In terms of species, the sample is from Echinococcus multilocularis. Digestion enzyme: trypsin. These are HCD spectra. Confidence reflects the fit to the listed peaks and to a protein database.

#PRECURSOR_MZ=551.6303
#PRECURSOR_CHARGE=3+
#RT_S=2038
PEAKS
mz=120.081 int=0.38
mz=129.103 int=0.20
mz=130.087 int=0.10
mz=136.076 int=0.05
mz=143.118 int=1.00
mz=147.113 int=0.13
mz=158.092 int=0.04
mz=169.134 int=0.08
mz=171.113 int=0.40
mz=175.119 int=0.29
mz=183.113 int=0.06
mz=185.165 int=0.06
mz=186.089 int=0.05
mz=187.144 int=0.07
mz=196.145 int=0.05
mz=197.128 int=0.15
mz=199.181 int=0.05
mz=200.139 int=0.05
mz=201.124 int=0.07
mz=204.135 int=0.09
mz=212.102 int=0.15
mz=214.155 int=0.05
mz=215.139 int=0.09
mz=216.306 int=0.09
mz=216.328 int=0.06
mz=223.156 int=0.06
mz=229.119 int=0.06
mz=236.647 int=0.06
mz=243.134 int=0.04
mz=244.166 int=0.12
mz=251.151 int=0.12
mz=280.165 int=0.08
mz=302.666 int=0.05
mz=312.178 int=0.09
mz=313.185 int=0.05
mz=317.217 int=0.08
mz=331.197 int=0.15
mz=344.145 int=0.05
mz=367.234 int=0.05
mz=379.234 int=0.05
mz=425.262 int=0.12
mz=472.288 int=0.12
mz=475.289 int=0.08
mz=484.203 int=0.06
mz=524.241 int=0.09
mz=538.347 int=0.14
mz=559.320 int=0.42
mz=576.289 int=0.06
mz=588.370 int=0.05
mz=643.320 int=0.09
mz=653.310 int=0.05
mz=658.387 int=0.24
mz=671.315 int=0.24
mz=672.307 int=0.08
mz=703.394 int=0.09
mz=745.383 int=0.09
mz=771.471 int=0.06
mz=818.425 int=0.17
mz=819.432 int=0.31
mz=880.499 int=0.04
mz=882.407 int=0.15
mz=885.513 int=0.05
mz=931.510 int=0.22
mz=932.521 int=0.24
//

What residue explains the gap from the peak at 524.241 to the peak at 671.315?
Subtraction gives 147.074, which matches the residue mass of phenylalanine (F) (147.068).

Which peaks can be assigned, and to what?
ion	m/z
F immonium	120.081
y1-17	158.092
y1	175.119
a2	223.156
y4^2	236.647
b2	251.151
y5^2	280.165
y4	472.288
b5	524.241
y5	559.320
a6	643.320
b6-18	653.310
y6	658.387
b6	671.315
y7	771.471
b8	882.407
y8	885.513

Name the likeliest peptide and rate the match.
HLGSEFPNLVSPSLR (0.99)
Probable second peptide in the scan: AVLDDLSALGK (2+), giving y1 147.113, b2 171.113, y2 204.135, y3 317.217, y5 475.289, y6 588.370, y7 703.394, y8 818.425, y9 931.510